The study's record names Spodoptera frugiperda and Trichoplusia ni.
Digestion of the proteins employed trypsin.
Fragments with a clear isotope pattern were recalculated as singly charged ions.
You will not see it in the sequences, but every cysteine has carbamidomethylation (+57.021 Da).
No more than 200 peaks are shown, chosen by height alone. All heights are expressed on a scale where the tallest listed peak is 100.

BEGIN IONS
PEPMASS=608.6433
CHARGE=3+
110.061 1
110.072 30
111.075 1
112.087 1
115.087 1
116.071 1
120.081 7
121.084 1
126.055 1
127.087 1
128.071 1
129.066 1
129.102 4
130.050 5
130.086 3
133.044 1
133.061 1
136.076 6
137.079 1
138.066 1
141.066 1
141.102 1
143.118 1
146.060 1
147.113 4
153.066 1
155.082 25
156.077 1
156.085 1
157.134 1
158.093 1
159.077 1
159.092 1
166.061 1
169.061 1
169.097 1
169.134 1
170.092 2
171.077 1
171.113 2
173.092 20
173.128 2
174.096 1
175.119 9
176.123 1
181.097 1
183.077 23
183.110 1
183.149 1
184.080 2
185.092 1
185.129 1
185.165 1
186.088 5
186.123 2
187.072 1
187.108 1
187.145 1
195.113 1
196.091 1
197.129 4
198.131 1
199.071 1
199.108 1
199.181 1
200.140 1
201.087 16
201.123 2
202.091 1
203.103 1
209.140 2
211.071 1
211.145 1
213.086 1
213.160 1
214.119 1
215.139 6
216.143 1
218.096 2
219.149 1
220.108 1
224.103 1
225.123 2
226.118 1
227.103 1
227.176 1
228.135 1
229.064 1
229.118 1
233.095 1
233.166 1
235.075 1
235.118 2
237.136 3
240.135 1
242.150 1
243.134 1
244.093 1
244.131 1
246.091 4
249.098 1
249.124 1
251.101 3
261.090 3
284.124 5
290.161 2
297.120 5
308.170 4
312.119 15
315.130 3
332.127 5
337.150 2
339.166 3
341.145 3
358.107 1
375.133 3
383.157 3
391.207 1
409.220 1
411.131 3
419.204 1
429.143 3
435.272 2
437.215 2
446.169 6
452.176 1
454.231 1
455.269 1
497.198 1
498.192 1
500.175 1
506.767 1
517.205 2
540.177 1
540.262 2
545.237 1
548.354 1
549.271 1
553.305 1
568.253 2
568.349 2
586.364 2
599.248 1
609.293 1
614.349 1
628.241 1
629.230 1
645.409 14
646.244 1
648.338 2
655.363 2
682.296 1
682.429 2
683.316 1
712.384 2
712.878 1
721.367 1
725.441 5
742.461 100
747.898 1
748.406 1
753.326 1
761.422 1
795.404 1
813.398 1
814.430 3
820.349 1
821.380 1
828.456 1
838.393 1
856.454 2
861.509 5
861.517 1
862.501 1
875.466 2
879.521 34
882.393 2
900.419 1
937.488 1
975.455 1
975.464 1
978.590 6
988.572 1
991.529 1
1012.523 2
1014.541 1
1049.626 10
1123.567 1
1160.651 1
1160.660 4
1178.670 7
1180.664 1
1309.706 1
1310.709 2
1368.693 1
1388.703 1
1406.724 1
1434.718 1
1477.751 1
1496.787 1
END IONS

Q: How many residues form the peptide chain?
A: Residue count: 16.

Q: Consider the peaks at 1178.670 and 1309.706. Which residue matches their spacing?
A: Gap 131.036: methionine (M), residue mass 131.040.

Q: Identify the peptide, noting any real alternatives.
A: EAEANMEAVHPPIFLR, near certain, 99%

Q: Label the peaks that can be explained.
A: 110.072 Imm-H, 111.075 Imm-H 13C, 112.087 Imm-R-NH3, 120.081 Imm-F, 121.084 Imm-F 13C, 143.118 AV-CO internal, 158.093 y1-NH3, 171.113 AV internal, 173.092 a2, 174.096 a2 13C, 175.119 y1, 176.123 y1 13C, 183.077 b2-H2O, 183.149 PI-CO internal, 184.080 b2-H2O 13C, 186.088 AN internal, 195.113 PP internal, 201.087 b2, 202.091 b2 13C, 209.140 VH-CO internal, 211.145 PI internal, 218.096 NM-CO internal, 233.095 ME-CO internal, 235.118 HP internal, 237.136 VH internal, 246.091 NM internal, 261.090 ME internal, 297.120 EAN-H2O internal, 308.170 AVH internal, 312.119 b3-H2O, 315.130 EAN internal, 332.127 MEA internal, 375.133 NME internal, 383.157 b4-H2O, 435.272 y3, 437.215 EAVH internal, 446.169 EANM internal, 455.269 PPIF internal, 497.198 b5-H2O, 548.354 y4, 568.349 PPIFL internal, 628.241 b6-H2O, 629.230 b6-NH3, 645.409 y5, 655.363 y11++, 712.384 y12++, 725.441 y6-NH3, 742.461 y6, 747.898 y13++, 862.501 y7-NH3, 879.521 y7, 978.590 y8, 1049.626 y9, 1160.660 y10-H2O, 1178.670 y10, 1309.706 y11, 1406.724 y12-NH3, 1477.751 y13-NH3

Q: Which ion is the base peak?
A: m/z 742.461 is due to y6, that is, the last 6 residues (PPIFLR), charge 1+.

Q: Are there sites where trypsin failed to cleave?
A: The peptide contains none.

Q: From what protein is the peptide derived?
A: Ubiquitin conjugation factor E4 A (SFRICE_002648, A0A2H1UZW1, Spodoptera frugiperda), residues 742 to 757; it is shared, with other genes numbering 1.

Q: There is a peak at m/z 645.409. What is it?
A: m/z 645.409 is assigned as y5, that is, the last 5 residues (PIFLR), charge 1+.